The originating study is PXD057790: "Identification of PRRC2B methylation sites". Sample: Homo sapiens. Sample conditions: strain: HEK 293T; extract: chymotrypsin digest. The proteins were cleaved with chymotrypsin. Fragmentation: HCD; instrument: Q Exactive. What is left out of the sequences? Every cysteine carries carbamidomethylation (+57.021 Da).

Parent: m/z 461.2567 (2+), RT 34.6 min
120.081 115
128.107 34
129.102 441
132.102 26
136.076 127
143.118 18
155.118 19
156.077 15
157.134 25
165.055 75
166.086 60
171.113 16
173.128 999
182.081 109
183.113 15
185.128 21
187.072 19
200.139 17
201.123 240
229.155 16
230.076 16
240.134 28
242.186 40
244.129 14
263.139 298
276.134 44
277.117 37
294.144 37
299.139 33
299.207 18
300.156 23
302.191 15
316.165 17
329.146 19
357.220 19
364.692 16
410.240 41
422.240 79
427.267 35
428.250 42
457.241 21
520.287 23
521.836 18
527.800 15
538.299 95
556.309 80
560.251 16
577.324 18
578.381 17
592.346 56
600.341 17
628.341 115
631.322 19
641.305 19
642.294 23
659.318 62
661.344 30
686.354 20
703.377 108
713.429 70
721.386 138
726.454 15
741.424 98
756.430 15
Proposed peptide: TVEGLKQF (0.99)
Chemical formula: C42H68N10O13; Monoisotopic mass: 920.4967 Da; Precursor mass error: +2.3 ppm; Intensity explained: 49%; Bonds covered: 5 of 7; Taxon: Homo sapiens; Termini: one end was not made by the enzyme
Marked peaks: 120.081 is Imm-F, 143.118 is int(GL-CO), 166.086 is y1, 171.113 is int(GL), 173.128 is a2, 183.113 is b2-H2O, 187.072 is int(EG), 201.123 is b2, 242.186 is int(LK), 276.134 is y2-H2O, 277.117 is y2-NH3, 294.144 is y2, 299.207 is int(GLK), 300.156 is int(EGL), 422.240 is y3, 427.267 is int(GLKQ), 428.250 is int(EGLK), 592.346 is y5, 703.377 is y6-H2O, 721.386 is y6, 756.430 is b7